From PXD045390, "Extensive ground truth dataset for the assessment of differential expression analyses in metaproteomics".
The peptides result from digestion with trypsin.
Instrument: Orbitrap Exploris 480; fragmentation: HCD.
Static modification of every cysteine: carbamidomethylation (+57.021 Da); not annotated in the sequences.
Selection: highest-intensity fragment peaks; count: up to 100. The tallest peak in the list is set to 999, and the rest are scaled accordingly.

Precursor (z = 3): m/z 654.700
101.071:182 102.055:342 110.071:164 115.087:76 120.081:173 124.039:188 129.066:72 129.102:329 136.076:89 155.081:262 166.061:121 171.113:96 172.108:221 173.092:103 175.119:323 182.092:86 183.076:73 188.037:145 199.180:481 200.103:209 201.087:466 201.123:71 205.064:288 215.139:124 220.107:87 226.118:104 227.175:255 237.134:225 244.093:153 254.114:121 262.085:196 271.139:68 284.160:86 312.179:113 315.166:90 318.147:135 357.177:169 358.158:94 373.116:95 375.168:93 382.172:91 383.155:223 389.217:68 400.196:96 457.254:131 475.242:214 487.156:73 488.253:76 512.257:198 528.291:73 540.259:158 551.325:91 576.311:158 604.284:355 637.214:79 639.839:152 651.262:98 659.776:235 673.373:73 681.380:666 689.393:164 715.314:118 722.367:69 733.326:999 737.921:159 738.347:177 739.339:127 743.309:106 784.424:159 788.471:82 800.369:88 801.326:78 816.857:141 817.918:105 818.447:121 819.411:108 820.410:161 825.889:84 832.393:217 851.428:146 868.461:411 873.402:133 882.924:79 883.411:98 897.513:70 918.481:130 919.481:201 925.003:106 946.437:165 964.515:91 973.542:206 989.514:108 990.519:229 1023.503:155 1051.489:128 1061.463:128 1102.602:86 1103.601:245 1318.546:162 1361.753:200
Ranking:
  ILTCIPYKGQVLTQTAR (confidence 99%)
Elemental formula: C87H148N24O25S | Calculated monoisotopic mass: 1961.0768 Da | Explained intensity: 23% | Measured neutral mass: 1961.078 Da | Order not shown by the fragments: T3-C4, P6-Y7, G9-V11, T13-A16
Assignments: imm Q = 101.071, imm Y = 136.076, y(1) = 175.119, a(2) = 199.180, b(2) = 227.175, internal LTC = 375.168, internal PYK = 389.217, y(4)-H2O = 457.254, b(4) = 488.253, y(10)++ = 551.325, y(5) = 576.311, y(12)++ = 681.380, y(6) = 689.393, y(13)++ = 737.921, y(15)++ = 868.461, y(16)++ = 925.003, y(9) = 973.542, y(12) = 1361.753
Probably co-isolated: QAAELGADIIKADPCDNVEEYHR/4 at m/z 654.31, with b(2) = 200.103, b(3) = 271.139, y(2) = 312.179, y(3) = 475.242, y(4) = 604.284, y(5) = 733.326, y(6) = 832.393, y(7) = 946.437, y(8) = 1061.463, y(10) = 1318.546